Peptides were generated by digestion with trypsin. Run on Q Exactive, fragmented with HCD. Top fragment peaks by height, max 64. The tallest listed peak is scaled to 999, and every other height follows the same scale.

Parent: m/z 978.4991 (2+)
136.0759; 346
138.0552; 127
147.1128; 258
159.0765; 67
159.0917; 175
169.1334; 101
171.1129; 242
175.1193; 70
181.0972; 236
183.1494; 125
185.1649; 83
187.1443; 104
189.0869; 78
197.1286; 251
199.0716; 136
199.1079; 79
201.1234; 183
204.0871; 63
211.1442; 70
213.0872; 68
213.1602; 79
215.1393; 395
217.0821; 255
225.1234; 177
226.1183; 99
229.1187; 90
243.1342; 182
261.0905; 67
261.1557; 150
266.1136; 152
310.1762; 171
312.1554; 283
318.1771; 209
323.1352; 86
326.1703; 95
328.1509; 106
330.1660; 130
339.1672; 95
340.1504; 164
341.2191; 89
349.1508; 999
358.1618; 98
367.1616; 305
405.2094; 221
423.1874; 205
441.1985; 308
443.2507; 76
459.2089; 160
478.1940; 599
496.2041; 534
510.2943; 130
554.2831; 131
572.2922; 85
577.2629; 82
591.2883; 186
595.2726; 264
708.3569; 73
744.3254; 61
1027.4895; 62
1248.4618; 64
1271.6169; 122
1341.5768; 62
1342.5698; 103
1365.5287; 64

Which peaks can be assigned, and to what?
147.1128 y1 | 310.1762 y2 | 510.2943 y4 | 1271.6169 y11 | 243.1342 b2 | 358.1618 b3 | 459.2089 b4 | 572.2922 b5 | 225.1234 b2-H2O | 340.1504 b3-H2O | 441.1985 b4-H2O | 554.2831 b5-H2O | 215.1393 a2 | 330.1660 a3 | 443.2507 internal-LDTL | 136.0759 imm(Y)

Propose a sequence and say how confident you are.
  ELDTLITDTMAELTVYK - 99%

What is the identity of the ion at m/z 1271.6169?
Identity of m/z 1271.6169: y11 - the last 11 residues (TDTMAELTVYK), charge 1+.

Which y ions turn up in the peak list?
y1, y2, y4 and y11.

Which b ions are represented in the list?
b2, b3, b4 and b5.